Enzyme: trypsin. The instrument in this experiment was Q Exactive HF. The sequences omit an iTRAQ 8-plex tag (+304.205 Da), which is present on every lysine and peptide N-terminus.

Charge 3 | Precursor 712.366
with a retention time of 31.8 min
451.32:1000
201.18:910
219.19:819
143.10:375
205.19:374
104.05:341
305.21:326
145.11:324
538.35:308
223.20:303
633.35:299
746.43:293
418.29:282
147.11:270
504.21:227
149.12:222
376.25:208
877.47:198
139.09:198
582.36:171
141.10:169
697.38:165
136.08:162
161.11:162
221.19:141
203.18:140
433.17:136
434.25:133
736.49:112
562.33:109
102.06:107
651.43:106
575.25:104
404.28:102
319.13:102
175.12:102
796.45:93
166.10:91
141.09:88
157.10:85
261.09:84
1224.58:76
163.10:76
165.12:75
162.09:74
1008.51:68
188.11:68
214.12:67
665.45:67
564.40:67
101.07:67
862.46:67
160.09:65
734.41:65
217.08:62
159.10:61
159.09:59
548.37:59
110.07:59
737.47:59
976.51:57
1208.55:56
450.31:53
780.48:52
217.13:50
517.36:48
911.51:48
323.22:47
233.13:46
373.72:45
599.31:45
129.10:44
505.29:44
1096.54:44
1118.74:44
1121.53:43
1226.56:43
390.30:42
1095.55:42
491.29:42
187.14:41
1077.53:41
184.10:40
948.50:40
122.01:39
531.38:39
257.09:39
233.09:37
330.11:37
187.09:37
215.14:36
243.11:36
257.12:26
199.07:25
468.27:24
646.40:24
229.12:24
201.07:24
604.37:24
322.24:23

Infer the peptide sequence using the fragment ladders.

The precursor sits at m/z 712.366 with charge 3+, so the neutral mass is 2134.076 Da.

The y-ion series, read from the C-terminus, with a start of 19.018 (water plus a proton):
y1 451.32: +432.30 = K(+304.21)
y2 538.35: +87.03 = S
y3 651.43: +113.08 = L/I
y4 780.48: +129.05 = E
y5 911.51: +131.03 = M
From the last y ion up to MH+: 1223.57 = unidentified residues

b series from the N-terminal end, starting value H+ (1.007):
b1 434.25: +433.24 = E with the terminal +304.21
b2 505.29: +71.04 = A
b3 633.35: +128.06 = Q
b4 746.43: +113.08 = L/I
b5 877.47: +131.04 = M
b6 1008.51: +131.04 = M
b7 1095.55: +87.04 = S
b8 1224.58: +129.03 = E

The matching peptide is EAQLMMSEMELSK; 2134.093 Da is its calculated mass. Note that the steps do not separate L from I.

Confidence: 90%
Fragment matches:
101.07: immonium Q
102.06: immonium E
104.05: immonium M
305.21: whole tag
434.25: b1
451.32: y1
505.29: b2
538.35: y2
633.35: b3
651.43: y3
746.43: b4
780.48: y4
877.47: b5
911.51: y5
1008.51: b6
1077.53: b7-H2O
1095.55: b7
1224.58: b8